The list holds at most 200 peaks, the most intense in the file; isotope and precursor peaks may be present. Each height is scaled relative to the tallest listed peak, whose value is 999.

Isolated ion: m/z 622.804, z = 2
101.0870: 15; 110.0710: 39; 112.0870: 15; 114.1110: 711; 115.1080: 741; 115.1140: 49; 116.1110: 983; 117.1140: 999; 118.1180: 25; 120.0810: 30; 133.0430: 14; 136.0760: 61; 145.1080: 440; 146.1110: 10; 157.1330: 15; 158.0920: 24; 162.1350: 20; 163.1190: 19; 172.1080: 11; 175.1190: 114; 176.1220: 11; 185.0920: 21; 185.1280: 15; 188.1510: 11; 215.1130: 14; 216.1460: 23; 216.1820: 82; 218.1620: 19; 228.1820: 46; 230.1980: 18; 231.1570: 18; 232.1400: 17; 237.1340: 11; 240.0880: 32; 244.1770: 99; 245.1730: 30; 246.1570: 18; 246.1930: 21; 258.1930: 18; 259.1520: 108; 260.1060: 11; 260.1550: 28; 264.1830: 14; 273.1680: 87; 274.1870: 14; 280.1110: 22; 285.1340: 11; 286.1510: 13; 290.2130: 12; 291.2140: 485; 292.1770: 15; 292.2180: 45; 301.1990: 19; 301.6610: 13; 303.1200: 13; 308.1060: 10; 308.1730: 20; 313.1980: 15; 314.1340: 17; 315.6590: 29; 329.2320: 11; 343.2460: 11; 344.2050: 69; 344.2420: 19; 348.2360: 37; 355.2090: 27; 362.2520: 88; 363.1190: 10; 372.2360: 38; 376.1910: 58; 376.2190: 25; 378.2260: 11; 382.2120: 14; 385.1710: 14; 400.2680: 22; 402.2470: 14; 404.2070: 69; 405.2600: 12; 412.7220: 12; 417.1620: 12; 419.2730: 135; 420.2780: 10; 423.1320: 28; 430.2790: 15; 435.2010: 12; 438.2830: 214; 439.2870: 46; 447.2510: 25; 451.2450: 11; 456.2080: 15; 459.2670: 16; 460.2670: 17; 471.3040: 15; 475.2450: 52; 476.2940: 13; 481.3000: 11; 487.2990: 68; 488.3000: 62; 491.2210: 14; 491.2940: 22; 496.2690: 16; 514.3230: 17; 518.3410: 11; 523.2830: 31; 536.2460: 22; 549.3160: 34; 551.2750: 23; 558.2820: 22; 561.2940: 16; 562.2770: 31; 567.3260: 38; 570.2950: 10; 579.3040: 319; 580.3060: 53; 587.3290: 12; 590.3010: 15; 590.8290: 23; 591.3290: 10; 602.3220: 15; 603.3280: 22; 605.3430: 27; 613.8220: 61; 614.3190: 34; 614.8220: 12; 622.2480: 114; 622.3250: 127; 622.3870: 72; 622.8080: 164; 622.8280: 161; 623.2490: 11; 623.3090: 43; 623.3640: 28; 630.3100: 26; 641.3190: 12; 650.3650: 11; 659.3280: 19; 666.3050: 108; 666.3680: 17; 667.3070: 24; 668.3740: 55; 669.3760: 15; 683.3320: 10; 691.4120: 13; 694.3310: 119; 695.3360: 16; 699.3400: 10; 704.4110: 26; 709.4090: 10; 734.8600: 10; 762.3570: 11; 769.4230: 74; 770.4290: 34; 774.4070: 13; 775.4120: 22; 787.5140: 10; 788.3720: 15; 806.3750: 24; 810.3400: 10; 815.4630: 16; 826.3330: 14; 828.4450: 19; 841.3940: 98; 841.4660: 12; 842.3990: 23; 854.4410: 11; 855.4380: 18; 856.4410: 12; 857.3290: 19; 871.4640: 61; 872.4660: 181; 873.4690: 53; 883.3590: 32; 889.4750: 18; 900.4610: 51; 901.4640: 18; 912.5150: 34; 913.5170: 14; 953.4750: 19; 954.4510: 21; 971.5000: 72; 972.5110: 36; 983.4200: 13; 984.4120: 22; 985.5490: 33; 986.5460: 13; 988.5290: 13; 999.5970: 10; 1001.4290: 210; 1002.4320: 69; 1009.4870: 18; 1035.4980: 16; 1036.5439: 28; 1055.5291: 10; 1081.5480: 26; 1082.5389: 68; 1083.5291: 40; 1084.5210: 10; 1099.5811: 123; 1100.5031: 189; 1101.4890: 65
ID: [iTRAQ4plex]-VC[Carbamidomethyl]FDC[Carbamidomethyl]GAK[iTRAQ4plex] (confidence 99%)
Modified residues: an iTRAQ 4-plex tag on the N-terminus, carbamidomethylation on C2, carbamidomethylation on C5 and an iTRAQ 4-plex tag on K8; Molecular formula: C47[13C]6H85N13[15N]2O15S2; Theoretical neutral mass: 1243.5933 Da; Source protein: ADP-ribosylation factor GTPase-activating protein 3 (Arfgap3, Q9D8S3); Protein's organism: Mus musculus; Stretches of unproven order: none
Peaks accounted for:
291.2140: y1
362.2520: y2
419.2730: y3
579.3040: y4
694.3310: y5
841.3940: y6
1001.4290: y7
244.1770: b1
404.2070: b2
551.2750: b3
666.3050: b4
826.3330: b5
883.3590: b6
274.1870: y1-NH3
344.2420: y2-H2O
402.2470: y3-NH3
561.2940: y4-H2O
562.2770: y4-NH3
983.4200: y7-H2O
984.4120: y7-NH3
216.1820: a1
376.2190: a2
523.2830: a3
622.8080: precursor^2
423.1320: internal C[Carbamidomethyl]FD
120.0810: imm. F
133.0430: imm. C(cam)
145.1080: intact tag
114.1110: reporter ion
115.1080: reporter ion
115.1140: reporter ion
116.1110: reporter ion
117.1140: reporter ion
118.1180: reporter ion+i
146.1110: intact tag+i
292.2180: y1+i
420.2780: y3+i
580.3060: y4+i
623.3090: precursor^2+i
667.3070: b4+i
695.3360: y5+i
842.3990: y6+i
1002.4320: y7+i

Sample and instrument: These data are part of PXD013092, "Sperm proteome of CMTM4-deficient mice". The sample was sourced from Mus musculus. Recorded for this sample: material: sperm; itraq mix: Cmtm4 knockout and wild type. The peptides result from digestion with trypsin. Acquired on Q Exactive.